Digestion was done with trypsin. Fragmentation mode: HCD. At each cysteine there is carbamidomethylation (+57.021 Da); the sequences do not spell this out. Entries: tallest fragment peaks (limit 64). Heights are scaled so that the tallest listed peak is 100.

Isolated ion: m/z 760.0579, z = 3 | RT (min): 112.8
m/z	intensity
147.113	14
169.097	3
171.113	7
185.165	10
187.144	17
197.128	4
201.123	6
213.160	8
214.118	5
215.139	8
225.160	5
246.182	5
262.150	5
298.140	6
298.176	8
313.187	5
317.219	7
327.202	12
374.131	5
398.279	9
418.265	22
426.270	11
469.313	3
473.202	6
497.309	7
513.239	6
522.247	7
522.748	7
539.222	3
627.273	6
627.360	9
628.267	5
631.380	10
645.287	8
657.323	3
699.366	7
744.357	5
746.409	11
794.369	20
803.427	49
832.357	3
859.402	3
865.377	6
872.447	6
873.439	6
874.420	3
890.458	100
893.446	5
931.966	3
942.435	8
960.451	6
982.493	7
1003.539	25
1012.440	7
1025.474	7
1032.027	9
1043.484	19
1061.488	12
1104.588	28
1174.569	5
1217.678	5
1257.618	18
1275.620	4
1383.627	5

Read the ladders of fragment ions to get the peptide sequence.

Taking the precursor at m/z 760.0579 with its charge of 3+, we get a neutral mass of 2277.152 Da.

y series | from C-terminus | start H2O + H+ (19.018):
y1 147.113: +128.095 = K
y2 246.182: +99.069 = V
y3 317.219: +71.037 = A
y4 418.265: +101.046 = T
y6 631.380: +213.115 = possibly G + R, or N + V (order not shown)
y7 746.409: +115.029 = D
y8 803.427: +57.018 = G
y9 890.458: +87.031 = S
y10 1003.539: +113.081 = L/I
y11 1104.588: +101.049 = T
y12 1217.678: +113.090 = L/I
Delta (MH+ - last y): 1060.48 = an unassigned stretch

We read the b series from the N-terminus, starting from a proton (1.007):
b2 171.113: +170.106 = possibly A + V, or G + L/I (order not shown)
b 327.202: +156.089 = possibly R, or G + V (order not shown)
b 426.270: +99.068 = V
b 497.309: +71.039 = A
b 699.366: +202.057 = possibly D + S (order not shown)
b 859.402: +160.036 = C(+57.02)
b 960.451: +101.049 = T
b 1061.488: +101.037 = T
b 1174.569: +113.081 = L/I
b 1275.620: +101.051 = T

Combined: (170.106 Da)(156.089 Da)VA(202.057 Da)CTTLTLSGD(213.115 Da)TAVK. These steps give only the mass of each gap. I and L are not distinguished.

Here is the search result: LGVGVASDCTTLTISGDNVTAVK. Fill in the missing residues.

- LG: calculated 170.106, observed 170.106
- VG: calculated 156.090, observed 156.089
- SD: calculated 202.059, observed 202.057
- NV: calculated 213.111, observed 213.115
Calculated mass 2277.152 Da; observed 2277.152 Da.

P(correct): 0.99
Explained peaks: 147.113 = y1 | 246.182 = y2 | 317.219 = y3 | 418.265 = y4 | 631.380 = y6 | 746.409 = y7 | 803.427 = y8 | 890.458 = y9 | 1003.539 = y10 | 1104.588 = y11 | 1217.678 = y12 | 171.113 = b2 | 327.202 = b4 | 426.270 = b5 | 497.309 = b6 | 699.366 = b8 | 859.402 = b9 | 960.451 = b10 | 1061.488 = b11 | 1174.569 = b12 | 1275.620 = b13 | 201.123 = y4-NH3++ | 872.447 = y9-H2O | 873.439 = y9-NH3 | 942.435 = b10-H2O | 1043.484 = b11-H2O | 1257.618 = b13-H2O | 398.279 = a5 | 469.313 = a6 | 187.144 = internal TL-CO | 197.128 = internal TL-H2O | 214.118 = internal NV | 215.139 = internal TL | 313.187 = internal GVGV | 374.131 = internal SGDN